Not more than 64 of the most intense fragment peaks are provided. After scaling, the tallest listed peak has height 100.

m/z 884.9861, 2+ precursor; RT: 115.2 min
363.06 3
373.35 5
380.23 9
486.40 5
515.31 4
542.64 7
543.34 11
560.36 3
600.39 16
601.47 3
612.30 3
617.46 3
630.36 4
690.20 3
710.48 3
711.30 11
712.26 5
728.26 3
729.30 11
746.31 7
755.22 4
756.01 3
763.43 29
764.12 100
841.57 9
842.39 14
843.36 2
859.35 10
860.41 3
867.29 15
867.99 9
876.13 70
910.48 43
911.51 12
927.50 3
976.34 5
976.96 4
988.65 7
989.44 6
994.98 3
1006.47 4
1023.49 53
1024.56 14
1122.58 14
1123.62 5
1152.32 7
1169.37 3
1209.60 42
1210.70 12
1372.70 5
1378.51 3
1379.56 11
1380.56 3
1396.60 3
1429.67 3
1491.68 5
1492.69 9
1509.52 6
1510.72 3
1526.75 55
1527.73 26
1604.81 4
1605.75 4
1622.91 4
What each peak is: y4 at 486.40; y5 at 600.39; y5 M+1 at 601.47; b7-H2O at 728.26; b7-NH3 at 729.30; y6 at 763.43; y13^2+ at 764.12; b8-NH3 at 842.39; b8-NH3 M+1 at 843.36; b8 at 859.35; b8 M+1 at 860.41; prec-H2O^2+ at 876.13; y7 at 910.48; y7 M+1 at 911.51; y8 at 1023.49; y8 M+1 at 1024.56; y9 at 1122.58; y9 M+1 at 1123.62; b10 at 1169.37; y10 at 1209.60; y10 M+1 at 1210.70; y11 at 1372.70; b12-H2O at 1378.51; b12-NH3 at 1379.56; b12-NH3 M+1 at 1380.56; b12 at 1396.60; y12 at 1429.67; b13-H2O at 1491.68; b13-NH3 at 1492.69; y13 at 1526.75; y13 M+1 at 1527.73; b14-H2O at 1604.81
Shortlist:
#1 QNPGYSVLFYNIILK, firm, 99%
Mods: none; Theoretical neutral mass: 1767.9560 Da; Error: +1.0 ppm; Bonds covered: 11 of 14; Residues the ladder does not order: Q1-N2, I13-K15

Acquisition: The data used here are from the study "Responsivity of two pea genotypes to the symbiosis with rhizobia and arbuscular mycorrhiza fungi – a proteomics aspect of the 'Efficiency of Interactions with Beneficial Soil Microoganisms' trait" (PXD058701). The biological material was derived from Lathyrus oleraceus. Recorded for this sample: strain: k-3358 (low responsive); material: root; treatment: non-inoculated control; time: 4 weeks growth; medium: non-sterile soil. The proteins had been digested by trypsin. Instrument = LTQ Orbitrap; fragmentation = CID. MS2 resolution: low (0.5 m/z tolerance).